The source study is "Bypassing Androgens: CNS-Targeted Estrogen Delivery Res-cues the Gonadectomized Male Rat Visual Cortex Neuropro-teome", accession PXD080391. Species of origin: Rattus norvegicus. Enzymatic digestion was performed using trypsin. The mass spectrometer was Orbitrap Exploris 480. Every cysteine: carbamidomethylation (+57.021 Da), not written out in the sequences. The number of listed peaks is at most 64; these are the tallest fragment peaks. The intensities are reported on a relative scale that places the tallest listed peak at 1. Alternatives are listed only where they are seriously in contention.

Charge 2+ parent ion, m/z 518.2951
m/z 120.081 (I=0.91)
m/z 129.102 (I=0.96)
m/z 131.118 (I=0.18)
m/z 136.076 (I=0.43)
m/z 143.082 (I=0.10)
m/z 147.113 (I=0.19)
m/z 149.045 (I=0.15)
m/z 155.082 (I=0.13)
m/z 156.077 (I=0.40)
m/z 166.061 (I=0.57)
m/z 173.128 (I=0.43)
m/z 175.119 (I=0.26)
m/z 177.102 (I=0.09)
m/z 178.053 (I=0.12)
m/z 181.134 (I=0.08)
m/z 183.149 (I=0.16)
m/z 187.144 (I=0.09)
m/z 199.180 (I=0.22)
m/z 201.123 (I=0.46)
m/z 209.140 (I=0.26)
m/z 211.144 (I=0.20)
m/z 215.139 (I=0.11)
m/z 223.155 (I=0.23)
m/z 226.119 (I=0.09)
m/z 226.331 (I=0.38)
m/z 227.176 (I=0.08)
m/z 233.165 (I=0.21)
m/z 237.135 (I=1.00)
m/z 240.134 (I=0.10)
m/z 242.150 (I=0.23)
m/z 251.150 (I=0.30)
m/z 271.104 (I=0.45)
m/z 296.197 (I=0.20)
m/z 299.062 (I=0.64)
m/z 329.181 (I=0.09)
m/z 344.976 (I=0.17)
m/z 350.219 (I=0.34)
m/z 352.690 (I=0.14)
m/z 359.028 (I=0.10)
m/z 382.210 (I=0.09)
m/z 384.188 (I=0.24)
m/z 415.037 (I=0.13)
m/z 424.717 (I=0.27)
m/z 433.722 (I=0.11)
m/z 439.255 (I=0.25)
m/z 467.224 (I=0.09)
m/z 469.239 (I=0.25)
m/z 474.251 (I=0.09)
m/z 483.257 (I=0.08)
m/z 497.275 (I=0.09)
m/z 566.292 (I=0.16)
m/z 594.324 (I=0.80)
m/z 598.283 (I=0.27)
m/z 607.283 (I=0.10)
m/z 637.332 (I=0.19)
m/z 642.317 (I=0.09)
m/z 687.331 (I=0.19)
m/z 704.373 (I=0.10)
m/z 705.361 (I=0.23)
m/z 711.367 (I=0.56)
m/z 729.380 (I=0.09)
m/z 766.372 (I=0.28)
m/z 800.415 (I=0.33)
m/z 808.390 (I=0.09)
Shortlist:
1. LSIQPLIDH | near certain, 99%
Precursor mass error: -0.4 ppm | Protein match: RCG21708, isoform CRA_a (Mettl27, A6J0G7) | Residues: 245-253 | Protein's organism: Rattus norvegicus | Observed mass: 1034.576 Da
Labelled peaks: {"156.077": "y1", "173.128": "a2", "201.123": "b2", "240.134": "y4-H2O^2", "271.104": "y2", "296.197": "b3-H2O", "329.181": "int. SIQ", "352.690": "y6-H2O^2", "384.188": "y3", "439.255": "int. PLID", "497.275": "y4", "594.324": "y5", "704.373": "y6-H2O", "705.361": "y6-NH3"}